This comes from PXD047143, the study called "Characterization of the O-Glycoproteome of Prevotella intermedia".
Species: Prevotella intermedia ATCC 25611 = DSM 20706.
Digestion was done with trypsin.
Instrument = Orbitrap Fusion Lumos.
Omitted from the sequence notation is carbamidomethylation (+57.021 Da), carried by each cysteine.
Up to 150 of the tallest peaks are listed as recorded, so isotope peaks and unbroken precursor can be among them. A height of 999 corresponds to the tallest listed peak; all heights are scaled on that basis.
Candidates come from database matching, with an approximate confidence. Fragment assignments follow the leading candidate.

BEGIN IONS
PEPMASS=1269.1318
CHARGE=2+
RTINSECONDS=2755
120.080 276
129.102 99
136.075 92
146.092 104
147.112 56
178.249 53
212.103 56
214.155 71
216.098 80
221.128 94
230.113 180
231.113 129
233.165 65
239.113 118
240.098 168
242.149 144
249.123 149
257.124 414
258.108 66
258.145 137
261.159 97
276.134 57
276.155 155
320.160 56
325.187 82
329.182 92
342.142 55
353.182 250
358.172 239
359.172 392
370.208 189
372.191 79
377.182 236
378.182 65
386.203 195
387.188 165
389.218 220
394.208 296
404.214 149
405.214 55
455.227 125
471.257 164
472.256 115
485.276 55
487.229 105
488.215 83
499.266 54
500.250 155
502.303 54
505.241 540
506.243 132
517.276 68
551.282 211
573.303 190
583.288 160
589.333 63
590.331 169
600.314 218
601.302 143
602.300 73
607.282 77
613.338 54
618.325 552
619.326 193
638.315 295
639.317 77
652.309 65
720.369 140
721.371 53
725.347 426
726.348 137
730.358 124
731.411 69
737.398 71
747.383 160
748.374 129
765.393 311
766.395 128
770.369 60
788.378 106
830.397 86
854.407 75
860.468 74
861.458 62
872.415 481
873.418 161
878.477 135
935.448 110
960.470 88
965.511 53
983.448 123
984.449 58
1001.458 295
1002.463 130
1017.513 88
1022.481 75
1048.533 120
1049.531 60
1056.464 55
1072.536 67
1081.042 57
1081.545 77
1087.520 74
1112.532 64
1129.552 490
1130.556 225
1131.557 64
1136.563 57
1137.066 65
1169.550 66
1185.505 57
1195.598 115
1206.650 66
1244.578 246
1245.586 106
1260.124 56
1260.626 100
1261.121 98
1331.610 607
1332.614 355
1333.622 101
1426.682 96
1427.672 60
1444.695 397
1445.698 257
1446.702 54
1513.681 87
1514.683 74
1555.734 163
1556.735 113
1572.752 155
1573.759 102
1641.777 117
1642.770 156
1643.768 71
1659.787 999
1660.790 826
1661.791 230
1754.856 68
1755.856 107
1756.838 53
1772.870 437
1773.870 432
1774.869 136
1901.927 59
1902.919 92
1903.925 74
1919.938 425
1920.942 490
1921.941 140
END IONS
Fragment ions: 1659.787 is y14, 1660.790 is y14 13C, 1331.610 is y11, 618.325 is b5, 505.241 is b4, 1920.942 is y16 13C, 1129.552 is y9, 872.415 is y7, 1772.870 is y15, 1773.870 is y15 13C, 725.347 is y6, 1919.938 is y16, 257.124 is internal-QQ, 1444.695 is y12, 359.172 is b3-H2O, 1332.614 is y11 13C, 765.393 is b6, 638.315 is y5, 1001.458 is y8, 120.080 is imm. F, 1445.698 is y12 13C, 1244.578 is y10, 358.172 is internal-TQQ, 377.182 is b3, 1661.791 is y14 13C2, 1130.556 is y9 13C, 389.218 is internal-QLF, 600.314 is b5-H2O, 551.282 is y4, 386.203 is y3-H2O, 619.326 is b5 13C, 370.208 is internal-QQL, 230.113 is internal-TQ, 590.331 is a5, 240.098 is internal-QE-H2O, 387.188 is y3-NH3, 471.257 is internal-TQQL, 1555.734 is y13-NH3, 873.418 is y7 13C, 747.383 is b6-H2O, 1642.770 is y14-NH3, 1572.752 is y13, 276.155 is y2, 404.214 is y3, 249.123 is b2, 242.149 is internal-QL, 601.302 is b5-NH3, 1921.941 is y16 13C2, 258.145 is y2-H2O, 726.348 is y6 13C, 1774.869 is y15 13C2, 878.477 is b7, 506.243 is b4 13C, 1002.463 is y8 13C, 231.113 is b2-H2O, 748.374 is b6-NH3, 766.395 is b6 13C, 983.448 is y8-H2O, 1641.777 is y14-H2O, 1195.598 is y20++, 1556.735 is y13-NH3 13C, 1755.856 is y15-NH3, 1245.586 is y10 13C, 487.229 is b4-H2O, 1573.759 is y13 13C, 1333.622 is y11 13C2, 1260.626 is prec-NH3++, 129.102 is y1-H2O, 1261.121 is prec-NH3++ 13C, 261.159 is internal-LF, 1426.682 is y12-H2O, 221.128 is a2, 1902.919 is y16-NH3, 329.182 is internal-ISQ, 960.470 is y16++, 830.397 is y14++, 488.215 is b4-NH3, 216.098 is internal-SQ, 639.317 is y5 13C, 1081.545 is y18++ 13C, 854.407 is y7-H2O, 860.468 is b7-H2O, 1903.925 is y16-NH3 13C, 602.300 is b5-NH3 13C, 214.155 is internal-QL-CO, 1643.768 is y14-NH3 13C, 737.398 is a6, 517.276 is internal-QQLF, 1754.856 is y15-H2O, 1072.536 is y18-NH3++, 258.108 is internal-QE, 1206.650 is b10, 378.182 is b3 13C, 233.165 is internal-LF-CO, 1137.066 is y19-NH3++ 13C, 1112.532 is y9-NH3, 1131.557 is y9 13C2, 861.458 is b7-NH3, 1901.927 is y16-H2O, 984.449 is y8-H2O 13C, 1136.563 is y19-NH3++, 276.134 is internal-FQ, 1081.042 is y18++, 147.112 is y1, 212.103 is internal-TQ-H2O, 1260.124 is prec-H2O++, 405.214 is internal-KEF, 502.303 is internal-QLFI, 1446.702 is y12 13C2, 965.511 is b8
Proposed peptide: FTQQLFISQLSDKEFSSFQEK, 0.99
Monoisotopic mass: 2536.2486 Da
Error: +0.2 ppm
Share of listed intensity explained: 84%
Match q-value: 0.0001
Measured neutral mass: 2536.249 Da